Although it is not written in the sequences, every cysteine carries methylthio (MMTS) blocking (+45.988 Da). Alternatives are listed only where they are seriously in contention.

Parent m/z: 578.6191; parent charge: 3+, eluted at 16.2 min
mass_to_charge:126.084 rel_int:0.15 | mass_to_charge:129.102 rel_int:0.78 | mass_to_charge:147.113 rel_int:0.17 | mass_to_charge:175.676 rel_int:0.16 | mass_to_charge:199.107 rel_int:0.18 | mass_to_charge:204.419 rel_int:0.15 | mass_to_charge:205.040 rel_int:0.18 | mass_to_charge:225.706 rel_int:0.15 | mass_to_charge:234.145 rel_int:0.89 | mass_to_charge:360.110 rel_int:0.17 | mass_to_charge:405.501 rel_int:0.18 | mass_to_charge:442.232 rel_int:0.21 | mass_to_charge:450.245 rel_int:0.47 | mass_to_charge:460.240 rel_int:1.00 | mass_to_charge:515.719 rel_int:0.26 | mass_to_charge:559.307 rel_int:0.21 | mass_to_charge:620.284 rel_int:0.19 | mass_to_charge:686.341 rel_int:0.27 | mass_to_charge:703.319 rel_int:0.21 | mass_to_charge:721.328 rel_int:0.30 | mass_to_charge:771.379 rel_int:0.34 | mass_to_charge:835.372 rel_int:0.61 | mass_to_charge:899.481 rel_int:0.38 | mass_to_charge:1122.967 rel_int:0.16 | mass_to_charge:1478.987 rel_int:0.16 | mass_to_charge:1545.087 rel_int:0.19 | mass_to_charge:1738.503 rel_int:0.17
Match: RAM(+15.99)GSTTNPDKVPESK (prob. 0.99)
Modifications: oxidation on M3; Formula: C70H120N22O27S; Monoisotopic mass: 1732.8414 Da; Bonds covered: 8 of 15; Protein match: Protein kinase domain-containing protein (AXG93_815s1020, A0A176W1K6); Location: 305-320; Precursor neutral mass: 1732.835 Da
Fragment assignments: [(129.102, "y1-H2O"), (147.113, "y1"), (234.145, "y2"), (442.232, "y4-H2O"), (450.245, "y8²⁺"), (460.240, "y4"), (515.719, "b10-NH3²⁺"), (559.307, "y5"), (620.284, "b6"), (686.341, "b13²⁺"), (703.319, "b7-H2O"), (721.328, "b7"), (835.372, "b8"), (899.481, "y8")]

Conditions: Derived from Marchantia polymorpha. The peptides come from proteins digested with trypsin. Which instrument and fragmentation? Orbitrap Exploris 480 and HCD.